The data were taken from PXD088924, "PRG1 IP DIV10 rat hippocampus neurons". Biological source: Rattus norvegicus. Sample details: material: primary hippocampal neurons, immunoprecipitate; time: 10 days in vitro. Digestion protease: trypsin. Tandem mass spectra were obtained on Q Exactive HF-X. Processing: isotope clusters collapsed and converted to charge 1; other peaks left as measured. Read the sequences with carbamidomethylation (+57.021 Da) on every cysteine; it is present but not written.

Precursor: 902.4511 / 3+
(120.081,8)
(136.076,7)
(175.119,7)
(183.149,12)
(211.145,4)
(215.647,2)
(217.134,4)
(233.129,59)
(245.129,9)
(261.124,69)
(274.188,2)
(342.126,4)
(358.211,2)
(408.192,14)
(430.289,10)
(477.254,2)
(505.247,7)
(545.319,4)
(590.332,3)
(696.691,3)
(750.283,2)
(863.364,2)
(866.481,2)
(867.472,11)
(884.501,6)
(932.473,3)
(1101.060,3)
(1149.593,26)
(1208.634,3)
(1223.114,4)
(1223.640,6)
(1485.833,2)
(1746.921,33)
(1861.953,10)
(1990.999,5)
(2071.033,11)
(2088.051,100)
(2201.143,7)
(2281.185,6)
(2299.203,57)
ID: PYFPIPEDCTFIQNVPLEDRVR
Certainty: 0.99
Elemental formula: C123H185N31O36S
Precursor mass error: -0.2 ppm
Explained intensity: 85%
From protein: Heterogeneous nuclear ribonucleoprotein U (Hnrnpu, Q6IMY8)
Neutral mass: 2704.331 Da
Peak identities:
- 120.081: immonium F
- 136.076: immonium Y
- 175.119: y1
- 183.149: int PI-CO
- 211.145: int PI
- 215.647: y3 2+
- 217.134: int FP-CO
- 233.129: a2
- 245.129: int FP
- 261.124: b2
- 274.188: y2
- 358.211: int FPI
- 408.192: b3
- 430.289: y3
- 477.254: a4
- 505.247: b4
- 545.319: y4
- 750.283: int PEDCTF
- 866.481: y7-H2O
- 867.472: y7-NH3
- 884.501: y7
- 1101.060: y18 2+
- 1149.593: y19 2+
- 1208.634: y10-NH3
- 1223.114: y20 2+
- 1485.833: y12
- 1746.921: y14
- 1861.953: y15
- 1990.999: y16
- 2071.033: y17-NH3
- 2088.051: y17
- 2201.143: y18
- 2281.185: y19-NH3